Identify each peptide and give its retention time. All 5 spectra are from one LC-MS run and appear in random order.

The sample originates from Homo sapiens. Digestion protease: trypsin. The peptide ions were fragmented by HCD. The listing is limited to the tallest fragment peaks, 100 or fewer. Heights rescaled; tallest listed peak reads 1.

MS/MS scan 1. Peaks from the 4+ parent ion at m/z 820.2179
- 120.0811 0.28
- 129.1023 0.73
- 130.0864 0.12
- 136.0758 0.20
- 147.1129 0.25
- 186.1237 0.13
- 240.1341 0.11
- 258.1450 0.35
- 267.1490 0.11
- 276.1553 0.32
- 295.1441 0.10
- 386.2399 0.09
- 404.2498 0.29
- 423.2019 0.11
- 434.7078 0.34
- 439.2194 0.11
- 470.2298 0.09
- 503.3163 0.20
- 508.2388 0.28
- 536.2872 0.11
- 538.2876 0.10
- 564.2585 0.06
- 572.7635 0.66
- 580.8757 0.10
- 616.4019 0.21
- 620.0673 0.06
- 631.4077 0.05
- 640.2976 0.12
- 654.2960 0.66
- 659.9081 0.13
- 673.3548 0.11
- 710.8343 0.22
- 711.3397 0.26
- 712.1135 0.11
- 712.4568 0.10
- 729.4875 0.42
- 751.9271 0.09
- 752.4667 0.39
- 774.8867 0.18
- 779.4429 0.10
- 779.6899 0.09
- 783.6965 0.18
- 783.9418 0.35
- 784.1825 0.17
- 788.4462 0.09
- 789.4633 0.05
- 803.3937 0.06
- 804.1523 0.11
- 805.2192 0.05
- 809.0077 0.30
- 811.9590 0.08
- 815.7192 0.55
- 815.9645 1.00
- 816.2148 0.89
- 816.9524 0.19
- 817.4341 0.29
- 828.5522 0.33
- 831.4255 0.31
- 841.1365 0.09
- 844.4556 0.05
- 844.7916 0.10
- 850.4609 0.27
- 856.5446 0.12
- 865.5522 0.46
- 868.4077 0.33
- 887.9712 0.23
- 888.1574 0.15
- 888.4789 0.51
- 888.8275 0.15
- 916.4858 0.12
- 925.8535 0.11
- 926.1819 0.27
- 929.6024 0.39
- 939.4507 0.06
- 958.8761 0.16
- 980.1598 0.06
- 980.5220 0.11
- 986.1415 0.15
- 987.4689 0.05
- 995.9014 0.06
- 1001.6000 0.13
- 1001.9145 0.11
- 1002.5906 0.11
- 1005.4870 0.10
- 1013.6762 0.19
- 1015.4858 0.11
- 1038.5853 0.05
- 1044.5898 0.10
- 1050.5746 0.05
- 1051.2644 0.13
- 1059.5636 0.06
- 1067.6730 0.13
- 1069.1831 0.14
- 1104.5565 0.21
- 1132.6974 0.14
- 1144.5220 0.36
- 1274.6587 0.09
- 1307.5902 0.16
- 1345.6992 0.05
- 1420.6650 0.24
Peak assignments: y1 +K (147.1129); y2 +E (276.1553); y3 +K (404.2498); y4 +V (503.3163); y5 +L (616.4019); y6 +I (729.4875); y7 +V (828.5522); y9 +GK (1013.6762); y10^2+ +F (580.8757); y12^2+ +GT (659.9081); y14^2+ +GK (752.4667); y15^2+ +L (809.0077); y16^2+ +L (865.5522); y17^2+ +K (929.6024); y17^3+ (620.0673); y18^2+ +L (986.1415); y19^2+ +Y (1067.6730); y19^3+ (712.1135); y21^3+ +FE (804.1523); b7 (868.4077); b7^2+ (434.7078); b8 +F (1015.4858); b8^2+ (508.2388); b9 +E (1144.5220); b9^2+ (572.7635); b10 +Y (1307.5902); b10^2+ (654.2960); b11 +L (1420.6650); b11^2+ (710.8343); b12^2+ +K (774.8867); b13^2+ +L (831.4255); b14^2+ +L (887.9712); b15^2+ +G (916.4858); b16^2+ +K (980.5220); b18^2+ +GT (1059.5636); b21^3+ +FGK (817.4341); b22^3+ +V (850.4609); b23^3+ +I (888.1574); b24^3+ +L (925.8535); b25^3+ +V (958.8761); b27^3+ +KE (1044.5898); y1-H2O (129.1023); y1-NH3 (130.0864); y2-H2O (258.1450); y3-H2O (386.2399); y6-NH3 (712.4568); y16-H2O^2+ (856.5446); b9-NH3^2+ (564.2585); p-H2O^4+ (815.7192); p-NH3^4+ (815.9645); GK internal (186.1237); imm F (120.0811); imm Y (136.0758); b11^2+ M+1 (711.3397); p-NH3^4+ M+1 (816.2148); b24^3+ M+1 (926.1819)
Sequences that fit:
1) HRVTMNEFEYLKLLGKGTFGKVILVKEK (almost certain)
RT: 50.4 min

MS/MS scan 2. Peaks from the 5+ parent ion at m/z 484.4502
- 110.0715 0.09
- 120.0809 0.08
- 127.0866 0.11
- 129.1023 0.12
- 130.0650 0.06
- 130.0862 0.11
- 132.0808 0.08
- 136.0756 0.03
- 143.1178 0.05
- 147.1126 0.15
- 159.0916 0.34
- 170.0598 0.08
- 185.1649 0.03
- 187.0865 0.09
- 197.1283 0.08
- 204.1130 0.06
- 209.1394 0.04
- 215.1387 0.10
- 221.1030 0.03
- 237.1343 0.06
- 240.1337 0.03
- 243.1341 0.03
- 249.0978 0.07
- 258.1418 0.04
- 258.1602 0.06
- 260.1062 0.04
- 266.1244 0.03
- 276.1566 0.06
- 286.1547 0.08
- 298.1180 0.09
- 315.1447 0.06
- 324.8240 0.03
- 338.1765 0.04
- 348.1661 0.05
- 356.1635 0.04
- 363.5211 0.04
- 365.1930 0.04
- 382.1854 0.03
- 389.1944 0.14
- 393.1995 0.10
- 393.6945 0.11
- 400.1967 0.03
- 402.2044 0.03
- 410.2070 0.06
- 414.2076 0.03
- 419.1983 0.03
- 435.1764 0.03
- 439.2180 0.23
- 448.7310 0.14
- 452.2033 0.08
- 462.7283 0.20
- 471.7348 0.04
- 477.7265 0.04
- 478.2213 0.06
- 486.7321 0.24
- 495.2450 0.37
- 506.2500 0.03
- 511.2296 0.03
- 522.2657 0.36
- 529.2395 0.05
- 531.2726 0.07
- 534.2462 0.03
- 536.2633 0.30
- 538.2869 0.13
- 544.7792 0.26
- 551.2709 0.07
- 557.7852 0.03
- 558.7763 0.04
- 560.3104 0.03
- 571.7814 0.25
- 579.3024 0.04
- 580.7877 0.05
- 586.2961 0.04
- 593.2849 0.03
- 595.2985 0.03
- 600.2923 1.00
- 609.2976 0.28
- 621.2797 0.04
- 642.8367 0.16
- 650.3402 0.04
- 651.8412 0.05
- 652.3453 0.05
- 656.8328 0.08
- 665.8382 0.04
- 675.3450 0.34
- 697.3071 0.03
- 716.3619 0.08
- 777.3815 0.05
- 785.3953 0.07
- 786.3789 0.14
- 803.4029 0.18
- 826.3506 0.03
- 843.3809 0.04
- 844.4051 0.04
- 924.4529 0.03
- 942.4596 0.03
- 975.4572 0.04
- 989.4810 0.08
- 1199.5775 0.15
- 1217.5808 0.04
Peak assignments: y1 +K (147.1126); y2 +E (276.1566); y3 +Y (439.2180); y4 +V (538.2869); y5 +H (675.3450); y5^2+ (338.1765); y6 +Q (803.4029); y6^2+ (402.2044); y7 +W (989.4810); y7^2+ (495.2450); y8^2+ +V (544.7792); y8^3+ (363.5211); b2 +EI (243.1341); b7 (942.4596); b7^2+ (471.7348); b9^2+ +FA (580.7877); b10 +G (1217.5808); b10^2+ (609.2976); b11^2+ +I (665.8382); y1-H2O (129.1023); y1-NH3 (130.0862); y2-H2O (258.1418); y6-H2O (785.3953); y6-NH3 (786.3789); y6-H2O^2+ (393.1995); y6-NH3^2+ (393.6945); y7-NH3^2+ (486.7321); b3-H2O (356.1635); b5-H2O (621.2797); b6-H2O (777.3815); b6-H2O^2+ (389.1944); b7-H2O (924.4529); b7-H2O^2+ (462.7283); b8-H2O^2+ (536.2633); b9-H2O^2+ (571.7814); b10-H2O (1199.5775); b10-H2O^2+ (600.2923); b11-H2O^2+ (656.8328); a2 (215.1387); HV-CO internal (209.1394); HV internal (237.1343); VW-CO internal (258.1602); MQ internal (260.1062); QH internal (266.1244); VW internal (286.1547); WQ internal (315.1447); QHV internal (365.1930); HVY internal (400.1967); WQH internal (452.2033); HVYE internal (529.2395); VWQH internal (551.2709); imm H (110.0715); imm F (120.0809); imm Y (136.0756); imm W (159.0916)
Sequences that fit:
1) EIMQHRFFAGIVWQHVYEK (almost certain)
RT: 49.2 min

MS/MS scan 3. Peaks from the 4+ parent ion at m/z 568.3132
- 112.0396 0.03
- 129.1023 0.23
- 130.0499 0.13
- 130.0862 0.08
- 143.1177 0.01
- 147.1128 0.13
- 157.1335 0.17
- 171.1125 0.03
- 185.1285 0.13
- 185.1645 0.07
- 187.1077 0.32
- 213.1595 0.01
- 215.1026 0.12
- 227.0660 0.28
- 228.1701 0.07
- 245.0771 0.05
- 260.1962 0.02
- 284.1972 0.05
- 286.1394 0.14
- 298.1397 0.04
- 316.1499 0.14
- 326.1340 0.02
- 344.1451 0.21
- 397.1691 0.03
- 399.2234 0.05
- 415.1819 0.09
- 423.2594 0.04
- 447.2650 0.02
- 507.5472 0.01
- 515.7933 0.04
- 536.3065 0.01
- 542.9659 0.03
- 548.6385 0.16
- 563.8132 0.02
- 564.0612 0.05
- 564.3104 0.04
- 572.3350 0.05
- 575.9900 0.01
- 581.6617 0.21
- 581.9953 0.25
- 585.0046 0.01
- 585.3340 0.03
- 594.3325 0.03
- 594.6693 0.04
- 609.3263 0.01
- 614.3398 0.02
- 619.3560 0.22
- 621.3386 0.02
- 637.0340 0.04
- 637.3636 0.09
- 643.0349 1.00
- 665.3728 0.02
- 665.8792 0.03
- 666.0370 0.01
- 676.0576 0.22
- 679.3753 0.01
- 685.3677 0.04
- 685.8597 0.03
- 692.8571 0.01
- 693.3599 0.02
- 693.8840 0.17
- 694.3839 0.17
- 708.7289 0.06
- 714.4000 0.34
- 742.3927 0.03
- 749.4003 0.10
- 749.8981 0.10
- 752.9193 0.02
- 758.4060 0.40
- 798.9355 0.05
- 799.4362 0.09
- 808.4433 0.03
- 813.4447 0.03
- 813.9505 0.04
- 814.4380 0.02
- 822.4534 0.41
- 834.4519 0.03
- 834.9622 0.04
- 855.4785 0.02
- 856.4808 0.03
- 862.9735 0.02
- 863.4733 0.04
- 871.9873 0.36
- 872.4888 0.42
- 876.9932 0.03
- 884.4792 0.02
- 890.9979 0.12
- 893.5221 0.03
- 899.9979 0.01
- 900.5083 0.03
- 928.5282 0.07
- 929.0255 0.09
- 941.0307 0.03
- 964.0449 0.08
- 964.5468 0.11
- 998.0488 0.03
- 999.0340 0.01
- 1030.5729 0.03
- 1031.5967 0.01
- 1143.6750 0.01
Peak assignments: y1 +K (147.1128); y2 +I (260.1962); y3 +Y (423.2594); y5 +GE (609.3263); y7 +KR (893.5221); y7^2+ (447.2650); y8 +H (1030.5729); y8^2+ (515.7933); y9^2+ +L (572.3350); y10^2+ +W (665.3728); y11^2+ +G (693.8840); y12^2+ +E (758.4060); y13^2+ +K (822.4534); y13^3+ (548.6385); y14^2+ +V (871.9873); y14^3+ (581.6617); y15^2+ +I (928.5282); y15^3+ (619.3560); y16^2+ +A (964.0449); y16^3+ (643.0349); y17^3+ +V (676.0576); y18^3+ +D (714.4000); b1 +(+42.01)-S (130.0499); b2 +D (245.0771); b3 +V (344.1451); b4 +A (415.1819); b8 (884.4792); y1-H2O (129.1023); y1-NH3 (130.0862); y11-NH3^2+ (685.3677); y12-H2O^2+ (749.4003); y12-NH3^2+ (749.8981); y13-H2O^2+ (813.4447); y14-NH3^2+ (863.4733); b2-H2O (227.0660); b3-H2O (326.1340); b4-H2O (397.1691); a3 (316.1499); a8 (856.4808); p-H2O^4+ (563.8132); p-NH3^4+ (564.0612); VA-CO internal (143.1177); AI-CO internal (157.1335); VA internal (171.1125); AI internal (185.1285); IV-CO internal (185.1645); DV-CO internal (187.1077); IV internal (213.1595); DV internal (215.1026); VK internal (228.1701); VAI internal (284.1972); DVA internal (286.1394); DVAI internal (399.2234); p-NH3^4+ M+1 (564.3104); y14^3+ M+1 (581.9953); y10^2+ M+1 (665.8792); y11^2+ M+1 (694.3839); y13-H2O^2+ M+1 (813.9505); y14^2+ M+1 (872.4888); y15^2+ M+1 (929.0255); y16^2+ M+1 (964.5468)
Sequences that fit:
1) (+42.01)-SDVAIVKEGWLHKRGEYIK (almost certain)
RT: 43.4 min

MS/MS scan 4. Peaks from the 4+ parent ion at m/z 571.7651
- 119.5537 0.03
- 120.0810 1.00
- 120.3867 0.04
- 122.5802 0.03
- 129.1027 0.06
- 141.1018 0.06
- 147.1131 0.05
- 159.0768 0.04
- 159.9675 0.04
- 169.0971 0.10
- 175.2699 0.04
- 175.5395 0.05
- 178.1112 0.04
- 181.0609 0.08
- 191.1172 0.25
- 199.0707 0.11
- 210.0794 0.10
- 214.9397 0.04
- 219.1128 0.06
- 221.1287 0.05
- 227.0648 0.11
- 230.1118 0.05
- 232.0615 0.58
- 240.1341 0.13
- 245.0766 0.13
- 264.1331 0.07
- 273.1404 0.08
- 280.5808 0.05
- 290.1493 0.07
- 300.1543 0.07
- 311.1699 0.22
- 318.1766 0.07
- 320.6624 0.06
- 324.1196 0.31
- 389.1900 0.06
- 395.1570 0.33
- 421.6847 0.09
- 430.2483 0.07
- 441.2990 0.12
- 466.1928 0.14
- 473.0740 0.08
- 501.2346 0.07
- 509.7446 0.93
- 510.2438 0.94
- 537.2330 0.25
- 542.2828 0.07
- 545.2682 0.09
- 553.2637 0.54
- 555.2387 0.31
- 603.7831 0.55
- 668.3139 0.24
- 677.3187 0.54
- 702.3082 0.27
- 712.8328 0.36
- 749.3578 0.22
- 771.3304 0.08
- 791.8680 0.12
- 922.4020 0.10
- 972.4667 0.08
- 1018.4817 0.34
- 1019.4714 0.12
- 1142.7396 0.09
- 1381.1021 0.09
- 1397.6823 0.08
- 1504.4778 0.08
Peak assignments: y1 +K (147.1131); y3 +GN (318.1766); y6^2+ +HAN (320.6624); y7^2+ +H (389.1900); y10 +PGS (1018.4817); y10^2+ (509.7446); y11^2+ +S (553.2637); y12^2+ +T (603.7831); y13^2+ +F (677.3187); y14^2+ +A (712.8328); y16^2+ +SA (791.8680); b2 +ED (245.0766); b6 (555.2387); b7 +F (702.3082); y1-H2O (129.1027); y10-NH3^2+ (501.2346); y13-H2O^2+ (668.3139); b2-H2O (227.0648); b3-H2O (324.1196); b4-H2O (395.1570); b5-H2O (466.1928); b6-H2O (537.2330); b8-H2O (771.3304); PA-CO internal (141.1018); SA internal (159.0768); PA internal (169.0971); AF-CO internal (191.1172); AF internal (219.1128); SAA internal (230.1118); PAA internal (240.1341); AAF internal (290.1493); PAAA internal (311.1699); PAAAFS internal (545.2682); imm F (120.0810); y10^2+ M+1 (510.2438)
Sequences that fit:
1) EDPAAAFSAAFTSPGSHHANGNK (almost certain)
RT: 23.8 min

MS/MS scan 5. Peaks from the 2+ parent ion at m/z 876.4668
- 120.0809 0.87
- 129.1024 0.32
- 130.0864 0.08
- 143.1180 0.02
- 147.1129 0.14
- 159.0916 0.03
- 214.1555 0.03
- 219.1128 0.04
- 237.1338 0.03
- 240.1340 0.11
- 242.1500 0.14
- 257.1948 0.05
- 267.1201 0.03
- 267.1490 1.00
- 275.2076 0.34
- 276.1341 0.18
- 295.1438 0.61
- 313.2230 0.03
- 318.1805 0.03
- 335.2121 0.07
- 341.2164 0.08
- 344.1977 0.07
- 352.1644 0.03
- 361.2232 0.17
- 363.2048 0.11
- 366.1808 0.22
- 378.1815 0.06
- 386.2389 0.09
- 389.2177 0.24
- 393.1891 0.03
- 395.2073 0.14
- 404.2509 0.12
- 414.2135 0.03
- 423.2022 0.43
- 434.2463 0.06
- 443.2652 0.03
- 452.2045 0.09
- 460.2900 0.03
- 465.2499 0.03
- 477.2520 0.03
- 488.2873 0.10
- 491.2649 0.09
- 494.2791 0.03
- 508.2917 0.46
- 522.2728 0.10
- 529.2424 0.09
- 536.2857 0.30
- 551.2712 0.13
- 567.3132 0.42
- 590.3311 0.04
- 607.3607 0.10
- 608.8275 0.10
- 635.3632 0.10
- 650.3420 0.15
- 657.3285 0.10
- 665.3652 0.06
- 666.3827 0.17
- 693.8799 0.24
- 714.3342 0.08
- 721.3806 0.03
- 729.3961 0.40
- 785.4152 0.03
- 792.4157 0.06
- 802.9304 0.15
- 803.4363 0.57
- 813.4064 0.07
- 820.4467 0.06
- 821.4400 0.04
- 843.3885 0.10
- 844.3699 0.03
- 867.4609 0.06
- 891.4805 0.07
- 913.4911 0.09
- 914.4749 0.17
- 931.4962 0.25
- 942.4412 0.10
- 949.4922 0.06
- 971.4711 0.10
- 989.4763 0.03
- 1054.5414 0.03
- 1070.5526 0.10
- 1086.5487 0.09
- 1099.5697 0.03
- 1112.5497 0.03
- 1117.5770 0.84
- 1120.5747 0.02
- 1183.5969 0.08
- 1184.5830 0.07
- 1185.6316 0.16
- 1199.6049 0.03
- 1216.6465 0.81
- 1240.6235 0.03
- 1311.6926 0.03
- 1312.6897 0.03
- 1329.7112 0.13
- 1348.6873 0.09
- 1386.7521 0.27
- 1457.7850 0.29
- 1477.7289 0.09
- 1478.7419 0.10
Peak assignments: y1 +K (147.1129); y2 +K (275.2076); y3 +E (404.2509); y4 +Y (567.3132); y5 +V (666.3827); y6 +H (803.4363); y7 +Q (931.4962); y8 +W (1117.5770); y9 +V (1216.6465); y9^2+ (608.8275); y10^2+ +I (665.3652); y11 +G (1386.7521); y11^2+ (693.8799); y12 +A (1457.7850); y12^2+ (729.3961); y13^2+ +F (802.9304); b2 +FF (295.1438); b3 +A (366.1808); b4 +G (423.2022); b5 +I (536.2857); b6 +V (635.3632); b7 +W (821.4400); b8 +Q (949.4922); b9 +H (1086.5487); b10 +V (1185.6316); b11 +Y (1348.6873); b12 +E (1477.7289); y1-H2O (129.1024); y1-NH3 (130.0864); y2-H2O (257.1948); y3-H2O (386.2389); y7-H2O (913.4911); y7-NH3 (914.4749); y8-H2O (1099.5697); y9-NH3 (1199.6049); y10-NH3 (1312.6897); a2 (267.1490); a4 (395.2073); a5 (508.2917); a6 (607.3607); p-H2O^2+ (867.4609); FA internal (219.1128); HV internal (237.1338); AGI internal (242.1500); FAG internal (276.1341); AGIV internal (341.2164); FAGI internal (389.2177); VWQ internal (414.2135); WQH internal (452.2045); HVYE internal (529.2424); VWQH internal (551.2712); imm F (120.0809); imm W (159.0916); b12 M+1 (1478.7419)
Sequences that fit:
1) FFAGIVWQHVYEKK (almost certain)
RT: 49.3 min